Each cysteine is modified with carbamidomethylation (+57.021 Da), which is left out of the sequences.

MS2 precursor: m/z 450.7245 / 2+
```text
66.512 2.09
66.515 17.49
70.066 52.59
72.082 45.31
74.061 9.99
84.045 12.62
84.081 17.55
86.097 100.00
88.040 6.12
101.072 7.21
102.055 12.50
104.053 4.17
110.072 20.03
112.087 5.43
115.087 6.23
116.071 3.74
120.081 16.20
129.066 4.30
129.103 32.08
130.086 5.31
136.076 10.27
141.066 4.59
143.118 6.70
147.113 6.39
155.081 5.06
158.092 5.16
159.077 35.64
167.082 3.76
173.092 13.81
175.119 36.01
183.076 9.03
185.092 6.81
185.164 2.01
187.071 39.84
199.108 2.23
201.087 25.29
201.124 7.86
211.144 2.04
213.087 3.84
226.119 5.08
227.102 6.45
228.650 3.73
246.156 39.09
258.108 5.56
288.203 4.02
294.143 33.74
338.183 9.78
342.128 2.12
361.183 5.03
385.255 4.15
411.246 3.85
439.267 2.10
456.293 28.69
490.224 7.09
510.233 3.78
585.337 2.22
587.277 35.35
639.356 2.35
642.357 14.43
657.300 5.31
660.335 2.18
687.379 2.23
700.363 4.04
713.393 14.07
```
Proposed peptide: EALPEDAR [confident, 99%]
Mods: none
Theoretical neutral mass: 899.4349 Da
Intensity explained: 58%
Backbone bonds with an ion: 6 of 7
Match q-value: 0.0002
Protein: PLD phosphodiesterase domain-containing protein (MXAN_4280, Q1D4G8)
Protein's organism: Myxococcus xanthus
Order not fixed by the main ion series: E1-A2
Marked peaks:
m/z 70.066: Imm-P
m/z 84.045: Imm-E-H2O
m/z 86.097: Imm-L/I
m/z 88.040: Imm-D
m/z 102.055: a1
m/z 112.087: Imm-R-NH3
m/z 158.092: y1-NH3
m/z 159.077: internal DA-CO
m/z 173.092: a2
m/z 175.119: y1
m/z 183.076: b2-H2O
m/z 187.071: internal DA
m/z 199.108: internal PE-CO
m/z 201.087: b2
m/z 211.144: internal LP
m/z 227.102: internal PE
m/z 246.156: y2
m/z 294.143: y5++
m/z 342.128: internal PED
m/z 361.183: y3
m/z 490.224: y4
m/z 587.277: y5
m/z 700.363: y6

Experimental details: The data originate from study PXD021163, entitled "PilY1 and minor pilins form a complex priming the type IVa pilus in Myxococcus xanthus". This sample is of Myxococcus xanthus DK 1622 origin. Experimental condition: strain: DK1622 derivative. Proteins were digested with trypsin. Data acquired on Q Exactive.